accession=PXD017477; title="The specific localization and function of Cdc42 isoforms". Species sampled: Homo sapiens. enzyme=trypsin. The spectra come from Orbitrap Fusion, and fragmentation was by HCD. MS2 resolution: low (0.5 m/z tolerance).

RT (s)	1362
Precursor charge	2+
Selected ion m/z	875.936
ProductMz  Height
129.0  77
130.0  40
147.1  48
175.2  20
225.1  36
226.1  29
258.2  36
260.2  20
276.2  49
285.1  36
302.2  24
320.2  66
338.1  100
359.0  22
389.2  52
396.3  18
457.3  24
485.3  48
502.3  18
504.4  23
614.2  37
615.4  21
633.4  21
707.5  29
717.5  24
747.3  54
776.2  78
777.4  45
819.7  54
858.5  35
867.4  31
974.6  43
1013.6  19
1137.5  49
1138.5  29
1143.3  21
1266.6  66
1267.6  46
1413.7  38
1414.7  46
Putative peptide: LSHFEYVKNEDLEK (99%)
Calculated monoisotopic mass: 1749.8574 Da; Matched intensity: 66%; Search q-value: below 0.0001; Protein: Activated CDC42 kinase 1 (TNK2, Q07912); Residues: 35-48; Protein's organism: Homo sapiens; Neutral mass: 1749.857 Da
Explained peaks: 129.0 = y1-H2O | 147.1 = y1 | 276.2 = y2 | 320.2 = b3-H2O | 338.1 = b3 | 389.2 = y3 | 457.3 = a4 | 485.3 = b4 | 504.4 = y4 | 614.2 = b5 | 633.4 = y5 | 707.5 = y11²⁺ | 747.3 = y6 | 776.2 = y12²⁺ | 819.7 = y13²⁺ | 974.6 = y8 | 1137.5 = y9 | 1138.5 = y9 13C | 1266.6 = y10 | 1267.6 = y10 13C | 1413.7 = y11